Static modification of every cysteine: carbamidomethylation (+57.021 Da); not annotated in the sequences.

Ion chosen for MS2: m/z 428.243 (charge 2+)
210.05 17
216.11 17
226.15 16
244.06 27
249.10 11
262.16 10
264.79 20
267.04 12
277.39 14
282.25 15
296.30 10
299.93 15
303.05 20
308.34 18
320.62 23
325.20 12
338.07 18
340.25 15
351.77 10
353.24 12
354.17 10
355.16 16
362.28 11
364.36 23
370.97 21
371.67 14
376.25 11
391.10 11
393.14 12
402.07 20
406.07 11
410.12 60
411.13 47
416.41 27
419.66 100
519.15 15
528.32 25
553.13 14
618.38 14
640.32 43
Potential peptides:
1. NTSHIKR | 95%
Modifications: none; Calculated monoisotopic mass: 854.4722 Da; Intensity explained: 27%; Bonds covered: 2 of 6; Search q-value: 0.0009; Neutral mass: 854.471 Da
Explained peaks:
210.05 17 unassigned
216.11 17 b2
226.15 16 unassigned
244.06 27 unassigned
249.10 11 unassigned
262.16 10 unassigned
264.79 20 unassigned
267.04 12 unassigned
277.39 14 unassigned
282.25 15 unassigned
296.30 10 unassigned
299.93 15 unassigned
303.05 20 b3 or y2
308.34 18 unassigned
320.62 23 unassigned
325.20 12 unassigned
338.07 18 unassigned
340.25 15 unassigned
351.77 10 unassigned
353.24 12 unassigned
354.17 10 unassigned
355.16 16 unassigned
362.28 11 unassigned
364.36 23 unassigned
370.97 21 unassigned
371.67 14 unassigned
376.25 11 unassigned
391.10 11 unassigned
393.14 12 unassigned
402.07 20 unassigned
406.07 11 unassigned
410.12 60 unassigned
411.13 47 unassigned
416.41 27 y3
419.66 100 p-H2O²⁺
519.15 15 unassigned
528.32 25 unassigned
553.13 14 b5 or y4
618.38 14 unassigned
640.32 43 y5

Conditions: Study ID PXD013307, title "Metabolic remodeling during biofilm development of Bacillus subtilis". The origin of the sample is Bacillus subtilis subsp. subtilis NCIB 3610 = ATCC 6051 = DSM 10. Sample conditions: strain: NCIB 3610; material: pellicle biofilm cells; time: 28 h. The proteins had been digested by trypsin. Which fragmentation method? HCD. The fragment scans are low resolution (about ±0.5 m/z).